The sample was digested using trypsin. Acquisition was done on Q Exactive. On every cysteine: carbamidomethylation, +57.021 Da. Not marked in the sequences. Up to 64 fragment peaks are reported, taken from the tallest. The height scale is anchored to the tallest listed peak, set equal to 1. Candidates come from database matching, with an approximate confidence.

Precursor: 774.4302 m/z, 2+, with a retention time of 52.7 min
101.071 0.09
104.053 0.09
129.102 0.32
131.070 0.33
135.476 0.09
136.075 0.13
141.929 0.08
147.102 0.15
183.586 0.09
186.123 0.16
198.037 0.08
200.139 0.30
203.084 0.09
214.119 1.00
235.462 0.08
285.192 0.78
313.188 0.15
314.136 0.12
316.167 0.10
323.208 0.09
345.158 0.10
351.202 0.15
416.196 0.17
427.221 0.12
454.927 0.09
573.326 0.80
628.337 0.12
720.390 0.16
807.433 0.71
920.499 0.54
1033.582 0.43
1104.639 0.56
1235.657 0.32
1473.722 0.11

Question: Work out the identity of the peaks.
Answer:
573.33	y5
720.39	y6
807.43	y7
920.50	y8
1033.58	y9
1104.64	y10
1235.66	y11
214.12	b3
313.19	b4
628.34	b7
129.10	a2
186.12	a3
285.19	a4
203.08	int MA
314.14	int PSE
316.17	int MAL
345.16	int GGVM
427.22	int PSEI
104.05	imm M

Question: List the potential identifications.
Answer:
* VGGVMALLSFPSEIK	very high, 99%

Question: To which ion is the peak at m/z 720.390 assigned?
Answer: The m/z 720.390 peak is y6, meaning the last 6 residues (FPSEIK), charge 1+.

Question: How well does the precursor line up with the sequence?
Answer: theoretical_mz=774.4287; error=+1.9 ppm.